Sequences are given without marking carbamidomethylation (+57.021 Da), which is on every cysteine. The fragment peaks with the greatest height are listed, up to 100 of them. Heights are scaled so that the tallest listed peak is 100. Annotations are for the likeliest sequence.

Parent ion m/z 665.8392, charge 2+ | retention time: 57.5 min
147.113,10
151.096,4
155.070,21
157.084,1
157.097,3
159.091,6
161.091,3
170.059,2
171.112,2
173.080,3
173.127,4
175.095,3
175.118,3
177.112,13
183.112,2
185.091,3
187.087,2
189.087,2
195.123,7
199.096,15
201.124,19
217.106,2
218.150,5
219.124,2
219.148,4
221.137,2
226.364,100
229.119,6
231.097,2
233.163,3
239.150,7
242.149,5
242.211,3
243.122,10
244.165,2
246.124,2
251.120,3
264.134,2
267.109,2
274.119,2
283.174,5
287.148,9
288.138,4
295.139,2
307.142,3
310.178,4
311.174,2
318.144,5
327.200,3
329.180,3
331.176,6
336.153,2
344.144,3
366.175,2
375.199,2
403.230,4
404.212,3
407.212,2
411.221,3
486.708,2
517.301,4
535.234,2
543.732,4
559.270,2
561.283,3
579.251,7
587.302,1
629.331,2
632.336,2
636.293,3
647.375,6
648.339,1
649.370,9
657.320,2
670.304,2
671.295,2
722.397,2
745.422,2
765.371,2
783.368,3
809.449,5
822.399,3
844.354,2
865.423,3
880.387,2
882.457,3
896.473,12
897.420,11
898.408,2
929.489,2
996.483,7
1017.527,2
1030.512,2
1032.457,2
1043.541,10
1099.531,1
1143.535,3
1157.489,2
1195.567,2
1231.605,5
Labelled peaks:
y1 +K: 147.113
y2 +Y: 310.178
y7: 809.449
y8 +S: 896.473
y9 +F: 1043.541
y11 +GM: 1231.605
b2 +VG: 157.097
b3 +M: 288.138
y5-H2O: 647.375
precursor-NH3²⁺: 657.320
Possible sequences:
* VGMFSSGELIYK [90%]
Modifications: none
Molecular formula: C61H95N13O18S
Share of listed intensity explained: 12%
Backbone bonds with an ion: 7 of 11
Order taken from the database: S6-I10
Likely also present: TSFVNFTDICK (2+), giving b2 189.087, y2 307.142, b3 336.153, y6 783.368, y7 897.420, y8 996.483

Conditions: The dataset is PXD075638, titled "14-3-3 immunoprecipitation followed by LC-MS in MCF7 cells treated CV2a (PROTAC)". Source organism: Homo sapiens. Sample conditions: strain: MCF7; material: cells; extract: pan-14-3-3 immunoprecipitation. Cleaved with trypsin. Fragment spectra were generated by HCD and measured on Orbitrap Exploris 480.